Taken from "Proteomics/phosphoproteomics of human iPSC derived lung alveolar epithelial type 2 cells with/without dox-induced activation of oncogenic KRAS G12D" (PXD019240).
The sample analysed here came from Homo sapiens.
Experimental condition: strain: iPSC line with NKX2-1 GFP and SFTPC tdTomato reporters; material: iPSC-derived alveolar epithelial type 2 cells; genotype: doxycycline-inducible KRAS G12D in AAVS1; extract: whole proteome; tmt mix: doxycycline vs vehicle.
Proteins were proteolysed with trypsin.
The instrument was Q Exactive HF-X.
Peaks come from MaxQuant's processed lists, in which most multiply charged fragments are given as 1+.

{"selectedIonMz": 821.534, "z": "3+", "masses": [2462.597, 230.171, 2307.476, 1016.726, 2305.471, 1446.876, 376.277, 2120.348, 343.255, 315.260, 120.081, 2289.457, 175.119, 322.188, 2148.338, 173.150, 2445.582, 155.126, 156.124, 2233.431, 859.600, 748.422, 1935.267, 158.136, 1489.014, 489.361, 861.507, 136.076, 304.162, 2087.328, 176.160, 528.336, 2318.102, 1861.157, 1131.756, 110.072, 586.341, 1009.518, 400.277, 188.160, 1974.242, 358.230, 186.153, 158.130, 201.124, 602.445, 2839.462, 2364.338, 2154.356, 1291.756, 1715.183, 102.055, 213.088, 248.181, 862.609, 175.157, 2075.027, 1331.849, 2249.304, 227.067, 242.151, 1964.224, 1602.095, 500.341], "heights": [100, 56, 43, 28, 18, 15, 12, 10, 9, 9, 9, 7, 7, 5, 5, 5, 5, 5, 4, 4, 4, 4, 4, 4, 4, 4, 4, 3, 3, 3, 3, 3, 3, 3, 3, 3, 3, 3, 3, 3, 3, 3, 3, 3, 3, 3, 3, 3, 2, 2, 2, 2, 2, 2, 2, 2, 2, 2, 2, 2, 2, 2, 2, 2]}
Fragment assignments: 376.277 [y1 +K[+229.1629]] | 489.361 [y2 +I] | 602.445 [y3 +L] | 1016.726 [y5 +GK[+229.1629]] | 1131.756 [y6 +D] | 1489.014 [y7 +K[+229.1629]] | 1602.095 [y8 +I] | 1715.183 [y9 +L] | 1935.267 [y11 +GY] | 2120.348 [y13 +GQ] | 343.255 [b1 +[+229.1629]-I] | 400.277 [b2 +G] | 528.336 [b3 +Q] | 748.422 [b5 +GY] | 861.507 [b6 +L] | 1331.849 [b8 +IK[+229.1629]] | 1446.876 [b9 +D] | 1861.157 [b11 +GK[+229.1629]] | 1974.242 [b12 +L] | 2087.328 [b13 +I] | 315.260 [a1] | 500.341 [a3] | 2462.597 [precursor] | 136.076 [Imm-Y] | 230.171 [tag ion]
Potential peptides:
  [+229.1629]-IGQGYLIK[+229.1629]DGK[+229.1629]LIK[+229.1629] (very strong, 99%)
Mods: a TMT 6/10/11-plex tag on the N-terminus, a TMT 6/10/11-plex tag on K8, a TMT 6/10/11-plex tag on K11 and a TMT 6/10/11-plex tag on K14
Matched intensity: 61%
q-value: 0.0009
Protein: Large ribosomal subunit protein uL3 (RPL3, P39023)
Protein positions: 287-300
Species: Homo sapiens
Residues whose order the peaks leave open: G4-Y5, G10-K11